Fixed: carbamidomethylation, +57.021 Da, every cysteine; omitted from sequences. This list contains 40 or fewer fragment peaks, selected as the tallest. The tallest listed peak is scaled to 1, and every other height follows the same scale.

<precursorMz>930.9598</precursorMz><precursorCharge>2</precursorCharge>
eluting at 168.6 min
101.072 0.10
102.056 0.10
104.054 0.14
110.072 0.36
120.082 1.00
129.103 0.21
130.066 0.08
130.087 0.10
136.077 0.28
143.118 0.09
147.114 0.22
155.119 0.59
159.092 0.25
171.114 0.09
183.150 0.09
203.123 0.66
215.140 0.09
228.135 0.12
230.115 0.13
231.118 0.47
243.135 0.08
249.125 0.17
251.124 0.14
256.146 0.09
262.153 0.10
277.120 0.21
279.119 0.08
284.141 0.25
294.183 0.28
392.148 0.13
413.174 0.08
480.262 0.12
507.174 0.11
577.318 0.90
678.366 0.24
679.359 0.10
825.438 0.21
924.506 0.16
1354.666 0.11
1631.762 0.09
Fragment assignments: 147.114 -> y(1), 294.183 -> y(2), 480.262 -> y(3), 577.318 -> y(4), 678.366 -> y(5), 825.438 -> y(6), 924.506 -> y(7), 1354.666 -> y(11), 231.118 -> b(2), 129.103 -> y(1)-H2O, 130.087 -> y(1)-NH3, 203.123 -> a(2), 249.125 -> internal FT, 251.124 -> internal MF-CO, 256.146 -> internal PW-CO, 277.120 -> internal FE, 279.119 -> internal MF, 284.141 -> internal PW, 392.148 -> internal FED, 507.174 -> internal FEDD, 102.056 -> E immonium, 104.054 -> M immonium, 120.082 -> F immonium, 159.092 -> W immonium
Best match: VMFEDDSLVFTPWFK
Chance of being right: 0.90
Not ruled out: none close
Mods: none
Monoisotopic mass: 1859.8804 Da
Precursor mass error: +13.2 ppm
Explained intensity: 72%
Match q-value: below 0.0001
Protein's organism: Candida albicans
Stretches of unproven order: V1-M2, F3-E4, D5-L8

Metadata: The origin of the sample is Candida albicans. Sample conditions: material: isolated mitochondria; extract: FASP trypsin digest. The protease used was trypsin. Spectra from LTQ Orbitrap Elite, fragmentation method HCD.